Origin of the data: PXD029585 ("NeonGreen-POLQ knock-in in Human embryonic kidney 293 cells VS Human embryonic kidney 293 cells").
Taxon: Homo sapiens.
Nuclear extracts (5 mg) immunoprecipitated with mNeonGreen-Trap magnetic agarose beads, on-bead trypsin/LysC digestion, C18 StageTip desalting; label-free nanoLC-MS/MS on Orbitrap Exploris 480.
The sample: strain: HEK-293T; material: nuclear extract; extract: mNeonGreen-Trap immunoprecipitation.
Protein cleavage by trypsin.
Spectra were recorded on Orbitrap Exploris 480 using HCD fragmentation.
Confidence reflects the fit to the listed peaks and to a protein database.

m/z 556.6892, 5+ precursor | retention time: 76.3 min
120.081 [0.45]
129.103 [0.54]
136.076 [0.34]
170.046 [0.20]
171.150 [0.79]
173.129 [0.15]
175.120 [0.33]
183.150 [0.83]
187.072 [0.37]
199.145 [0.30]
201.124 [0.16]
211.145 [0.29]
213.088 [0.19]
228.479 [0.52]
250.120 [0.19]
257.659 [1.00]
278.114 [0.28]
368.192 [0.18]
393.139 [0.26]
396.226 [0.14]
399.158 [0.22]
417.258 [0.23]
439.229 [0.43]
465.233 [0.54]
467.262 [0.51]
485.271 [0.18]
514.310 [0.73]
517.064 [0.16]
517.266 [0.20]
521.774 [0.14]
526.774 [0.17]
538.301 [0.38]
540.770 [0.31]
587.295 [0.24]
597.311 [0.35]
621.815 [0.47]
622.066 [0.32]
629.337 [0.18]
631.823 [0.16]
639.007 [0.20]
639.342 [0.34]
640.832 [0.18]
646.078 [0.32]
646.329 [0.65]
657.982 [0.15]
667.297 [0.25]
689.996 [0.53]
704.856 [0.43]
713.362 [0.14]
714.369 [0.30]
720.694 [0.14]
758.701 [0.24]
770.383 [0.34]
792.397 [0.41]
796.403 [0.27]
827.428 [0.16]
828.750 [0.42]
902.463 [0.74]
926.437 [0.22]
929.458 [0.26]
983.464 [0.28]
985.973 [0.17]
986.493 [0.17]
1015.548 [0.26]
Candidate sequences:
* VVPPLDEDGRSLLSQMLHYDPNKR | 0.99
Mods: none
Elemental formula: C121H195N35O38S
Calculated monoisotopic mass: 2778.4123 Da
Source protein: Cyclin-dependent kinase 2 (CDK2, P24941)
Residues: 251-274
Fragment assignments:
120.081 [0.45] "none"
129.103 [0.54] "none"
136.076 [0.34] "immonium Y"
170.046 [0.20] "none"
171.150 [0.79] "a2"
173.129 [0.15] "none"
175.120 [0.33] "y1"
183.150 [0.83] "none"
187.072 [0.37] "none"
199.145 [0.30] "b2"
201.124 [0.16] "none"
211.145 [0.29] "none"
213.088 [0.19] "none"
228.479 [0.52] "none"
250.120 [0.19] "none"
257.659 [1.00] "y4^2+"
278.114 [0.28] "none"
368.192 [0.18] "none"
393.139 [0.26] "none"
396.226 [0.14] "none"
399.158 [0.22] "none"
417.258 [0.23] "y3"
439.229 [0.43] "none"
465.233 [0.54] "y7^2+"
467.262 [0.51] "none"
485.271 [0.18] "none"
514.310 [0.73] "y4"
517.064 [0.16] "y22^5+"
517.266 [0.20] "y22^5+ iso1"
521.774 [0.14] "y8^2+"
526.774 [0.17] "none"
538.301 [0.38] "none"
540.770 [0.31] "none"
587.295 [0.24] "y9^2+"
597.311 [0.35] "none"
621.815 [0.47] "none"
622.066 [0.32] "none"
629.337 [0.18] "y5"
631.823 [0.16] "none"
639.007 [0.20] "y16^3+"
639.342 [0.34] "y16^3+ iso1"
640.832 [0.18] "none"
646.078 [0.32] "none"
646.329 [0.65] "none"
657.982 [0.15] "none"
667.297 [0.25] "internal PPLDED"
689.996 [0.53] "none"
704.856 [0.43] "none"
713.362 [0.14] "none"
714.369 [0.30] "none"
720.694 [0.14] "none"
758.701 [0.24] "y19^3+"
770.383 [0.34] "none"
792.397 [0.41] "y6"
796.403 [0.27] "y20^3+"
827.428 [0.16] "none"
828.750 [0.42] "y21^3+"
902.463 [0.74] "none"
926.437 [0.22] "none"
929.458 [0.26] "y7"
983.464 [0.28] "none"
985.973 [0.17] "none"
986.493 [0.17] "none"
1015.548 [0.26] "none"